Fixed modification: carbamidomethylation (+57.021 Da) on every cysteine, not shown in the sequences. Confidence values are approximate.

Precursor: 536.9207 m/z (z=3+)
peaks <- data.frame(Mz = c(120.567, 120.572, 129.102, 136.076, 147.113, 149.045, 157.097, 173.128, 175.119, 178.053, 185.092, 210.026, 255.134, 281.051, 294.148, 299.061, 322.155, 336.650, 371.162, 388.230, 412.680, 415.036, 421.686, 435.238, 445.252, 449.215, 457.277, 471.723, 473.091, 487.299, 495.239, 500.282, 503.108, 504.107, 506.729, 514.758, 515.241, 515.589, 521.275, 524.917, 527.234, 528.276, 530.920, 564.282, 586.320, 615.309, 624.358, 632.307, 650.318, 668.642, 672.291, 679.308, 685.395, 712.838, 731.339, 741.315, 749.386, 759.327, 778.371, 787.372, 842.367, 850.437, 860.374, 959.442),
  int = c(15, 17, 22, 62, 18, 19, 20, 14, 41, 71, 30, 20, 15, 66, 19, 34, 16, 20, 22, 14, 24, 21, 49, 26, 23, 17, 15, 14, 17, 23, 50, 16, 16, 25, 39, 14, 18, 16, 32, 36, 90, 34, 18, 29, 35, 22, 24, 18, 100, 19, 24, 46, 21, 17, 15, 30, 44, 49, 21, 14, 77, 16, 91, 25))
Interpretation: (+26.02)-ASERDSSTVENLM(+15.99)K (prob. 80%)
Observed mass: 1607.740 Da
Marked peaks: y1-H2O (129.102) | y1 (147.113) | a2 (157.097) | b2 (185.092) | y2 (294.148) | b6 2+ (336.650) | b7-H2O 2+ (371.162) | b8-H2O 2+ (421.686) | y4-CH4SO (457.277) | parent-CH4SO 3+ (515.589) | y4 (521.275) | parent-H2O 3+ (530.920) | y5-CH4SO (586.320) | y5-H2O (632.307) | y5 (650.318) | b6 (672.291) | y12 2+ (712.838) | b7-H2O (741.315) | y6 (749.386) | b7 (759.327) | b8-H2O (842.367) | y7 (850.437) | b8 (860.374) | b9 (959.442)

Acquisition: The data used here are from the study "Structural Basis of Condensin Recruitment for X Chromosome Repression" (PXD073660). Sample origin: Caenorhabditis elegans. Enzyme: trypsin. Analysis was carried out on Orbitrap Ascend.